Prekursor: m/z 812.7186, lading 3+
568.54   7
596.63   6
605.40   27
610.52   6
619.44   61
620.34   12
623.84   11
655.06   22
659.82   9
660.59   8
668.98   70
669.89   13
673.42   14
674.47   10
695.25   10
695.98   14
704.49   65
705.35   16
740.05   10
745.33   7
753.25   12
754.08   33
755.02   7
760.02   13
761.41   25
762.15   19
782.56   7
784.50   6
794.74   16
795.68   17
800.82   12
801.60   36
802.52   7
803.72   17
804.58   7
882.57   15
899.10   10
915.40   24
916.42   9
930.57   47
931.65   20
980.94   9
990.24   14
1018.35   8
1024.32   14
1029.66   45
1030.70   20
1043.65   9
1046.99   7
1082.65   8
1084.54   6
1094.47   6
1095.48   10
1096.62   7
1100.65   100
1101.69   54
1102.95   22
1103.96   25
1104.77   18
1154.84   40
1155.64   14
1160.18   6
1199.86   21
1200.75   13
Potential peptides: {"KTC(+57.02)SYC(+57.02)N(+0.98)GAGHVAVEQNTILGR": "98%"}
Mods: carbamidomethylation on C3, carbamidomethylation on C6 and deamidation on N7
Elemental formula: C100H162N32O35S2
Precursor error: +0.7 ppm
Share of listed intensity explained: 63%
Backbone bonds with an ion: 11 of 21
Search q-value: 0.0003
Neutral mass: 2435.134 Da
Explained peaks: y10 (1100.65) | y12^2 or b12^2 (668.98) | b13^2 (704.49) | b11^2 (619.44) | y10 13C (1101.69) | y8 (930.57) | y9 (1029.66) | y21^2 (1154.84) | y7 (801.60) | b14^2 (754.08) | y15^2 (761.41) | b7 (915.40) | y11 (1199.86) | y9 13C (1030.70) | y8 13C (931.65) | b16^2 (882.57) | b18^2 (990.24) | y6 (673.42) | y19^2 (1024.32) | y11 13C (1200.75) | y17^2 (899.10) | b7 13C (916.42) | y10-H2O (1082.65) | y7 13C (802.52) | y7-NH3 (784.50)

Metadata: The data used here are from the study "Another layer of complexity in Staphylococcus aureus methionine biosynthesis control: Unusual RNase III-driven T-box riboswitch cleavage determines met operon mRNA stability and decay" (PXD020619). Sample from Staphylococcus aureus subsp. aureus str. Newman. Sample conditions: strain: Newman; material: cells; medium: chemically defined medium without methionine; treatment: methionine addition after methionine deprivation; dose: 10 mM methionine; time: 240 min after methionine addition; method: Orbitrap Elite, label-free. enzyme=trypsin. MS2 fragmentation method: CID. Fragments were measured at unit resolution, so match them within 0.5 m/z.